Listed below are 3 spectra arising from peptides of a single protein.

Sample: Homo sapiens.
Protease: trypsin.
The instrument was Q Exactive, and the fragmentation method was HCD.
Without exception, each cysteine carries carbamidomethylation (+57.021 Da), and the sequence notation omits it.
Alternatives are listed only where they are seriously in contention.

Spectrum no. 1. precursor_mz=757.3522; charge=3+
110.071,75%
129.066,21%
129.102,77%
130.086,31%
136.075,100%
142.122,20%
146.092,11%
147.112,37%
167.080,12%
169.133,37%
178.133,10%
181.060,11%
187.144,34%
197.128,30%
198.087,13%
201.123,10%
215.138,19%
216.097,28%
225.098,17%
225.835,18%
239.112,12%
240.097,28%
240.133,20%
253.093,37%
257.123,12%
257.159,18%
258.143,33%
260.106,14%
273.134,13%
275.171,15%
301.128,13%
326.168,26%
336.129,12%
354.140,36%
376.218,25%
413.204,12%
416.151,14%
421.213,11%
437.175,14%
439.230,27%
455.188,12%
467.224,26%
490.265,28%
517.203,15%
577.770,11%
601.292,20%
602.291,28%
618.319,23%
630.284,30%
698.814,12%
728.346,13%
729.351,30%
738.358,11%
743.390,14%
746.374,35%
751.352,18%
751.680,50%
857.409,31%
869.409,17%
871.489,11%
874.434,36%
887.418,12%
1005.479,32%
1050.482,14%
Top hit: ITDHYKEYSQMQQQNTQK - confident
Fragment assignments: 110.071 is imm. H, 129.102 is y1-H2O, 130.086 is y1-NH3, 136.075 is imm. Y, 147.112 is y1, 187.144 is a2, 197.128 is b2-H2O, 198.087 is internal SQ-H2O, 215.138 is b2, 216.097 is internal SQ, 225.098 is internal DH-CO, 253.093 is internal DH, 257.123 is internal QQ, 257.159 is y2-H2O, 258.143 is y2-NH3, 260.106 is internal QM, 273.134 is internal HY-CO, 275.171 is y2, 301.128 is internal HY, 336.129 is internal TDH-H2O, 354.140 is internal TDH, 376.218 is y3, 439.230 is a4, 467.224 is b4, 490.265 is y4, 517.203 is internal TDHY, 601.292 is y5-NH3, 602.291 is a5, 618.319 is y5, 630.284 is b5, 698.814 is b11^2+, 729.351 is y6-NH3, 746.374 is y6, 751.352 is precursor-H2O^3+, 751.680 is precursor-NH3^3+, 857.409 is y7-NH3, 869.409 is b7-H2O, 874.434 is y7, 887.418 is b7, 1005.479 is y8, 1050.482 is b8

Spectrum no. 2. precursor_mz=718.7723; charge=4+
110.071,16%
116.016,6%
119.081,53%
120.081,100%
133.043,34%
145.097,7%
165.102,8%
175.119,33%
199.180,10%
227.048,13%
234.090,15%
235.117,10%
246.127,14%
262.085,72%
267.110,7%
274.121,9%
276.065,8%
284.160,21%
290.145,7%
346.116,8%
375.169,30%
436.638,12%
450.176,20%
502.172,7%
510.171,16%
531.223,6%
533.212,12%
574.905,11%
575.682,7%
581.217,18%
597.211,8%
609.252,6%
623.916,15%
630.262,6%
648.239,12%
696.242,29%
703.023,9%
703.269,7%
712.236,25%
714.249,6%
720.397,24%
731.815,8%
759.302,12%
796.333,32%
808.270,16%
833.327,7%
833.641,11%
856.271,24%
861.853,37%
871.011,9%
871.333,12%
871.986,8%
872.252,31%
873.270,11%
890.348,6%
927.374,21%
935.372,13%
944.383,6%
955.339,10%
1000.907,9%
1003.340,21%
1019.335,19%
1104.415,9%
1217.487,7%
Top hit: TCIICGQPHHEEEMM[Oxidation]FCDMCDR - probable or TCIICGQPHHEEEMMFCDM[Oxidation]CDR - unlikely
The peaks do not settle the modification site.
Fragment assignments (first sequence): 110.071 is imm. H, 120.081 is imm. F, 133.043 is imm. C(cam), 175.119 is y1, 234.090 is a2, 235.117 is internal PH, 246.127 is internal CI-CO, 262.085 is b2, 267.110 is internal HE, 274.121 is internal CI, 276.065 is internal CD, 290.145 is y2, 346.116 is internal CGQ, 375.169 is b3, 450.176 is y3, 502.172 is y7^2+, 531.223 is b13^3+, 533.212 is internal HHEE, 574.905 is b14^3+, 581.217 is y4, 623.916 is b15^3+, 630.262 is internal PHHEE, 696.242 is y5, 731.815 is b12^2+, 759.302 is internal PHHEEE, 796.333 is b13^2+, 856.271 is y6, 861.853 is b14^2+, 935.372 is b15^2+, 1003.340 is y7

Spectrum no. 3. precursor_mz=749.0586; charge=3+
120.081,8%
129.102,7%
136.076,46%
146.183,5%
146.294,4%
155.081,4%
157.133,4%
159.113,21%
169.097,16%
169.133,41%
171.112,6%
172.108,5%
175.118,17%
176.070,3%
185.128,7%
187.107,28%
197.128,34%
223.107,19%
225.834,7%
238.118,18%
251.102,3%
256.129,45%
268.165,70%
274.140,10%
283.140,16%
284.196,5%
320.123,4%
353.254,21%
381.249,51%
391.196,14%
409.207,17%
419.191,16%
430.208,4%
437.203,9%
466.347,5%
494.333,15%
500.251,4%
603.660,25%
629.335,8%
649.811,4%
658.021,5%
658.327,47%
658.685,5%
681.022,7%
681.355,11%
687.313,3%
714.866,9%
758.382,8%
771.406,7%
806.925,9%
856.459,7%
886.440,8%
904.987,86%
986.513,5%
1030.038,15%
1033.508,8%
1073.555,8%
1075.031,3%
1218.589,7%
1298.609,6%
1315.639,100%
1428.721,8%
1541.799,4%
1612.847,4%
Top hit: VSSYPVALIPGQFQEYYKR - confident
Fragment assignments: 120.081 is imm. F, 136.076 is imm. Y, 155.081 is internal PG, 157.133 is internal AL-CO, 159.113 is a2, 169.097 is b2-H2O, 169.133 is internal PV-CO, 171.112 is internal VA, 175.118 is y1, 185.128 is internal AL, 187.107 is b2, 197.128 is internal PV, 223.107 is internal SY-CO, 251.102 is internal SY, 256.129 is b3-H2O, 268.165 is internal PVA, 274.140 is b3, 283.140 is internal PGQ, 284.196 is internal VAL, 381.249 is internal PVAL, 409.207 is a4, 419.191 is b4-H2O, 430.208 is internal PGQF, 437.203 is b4, 494.333 is internal PVALI, 629.335 is y4, 649.811 is y10-NH3^2+, 658.327 is y10^2+, 687.313 is internal PGQFQE, 714.866 is y11^2+, 758.382 is y5, 771.406 is y12^2+, 806.925 is y13^2+, 856.459 is y14^2+, 886.440 is y6, 904.987 is y15^2+, 986.513 is y16^2+, 1030.038 is y17^2+, 1033.508 is y7, 1073.555 is y18^2+, 1218.589 is y9, 1298.609 is y10-NH3, 1315.639 is y10, 1428.721 is y11, 1541.799 is y12, 1612.847 is y13

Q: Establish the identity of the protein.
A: PHD finger protein 10 (PHF10, Q8WUB8).

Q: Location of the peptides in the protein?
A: ITDHYKEYSQMQQQNTQK (173-190), VSSYPVALIPGQFQEYYKR (250-268), TCIICGQPHHEEEMMFCDMCDR (435-456).

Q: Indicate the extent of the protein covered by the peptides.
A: Coverage 12% (59/498 residues).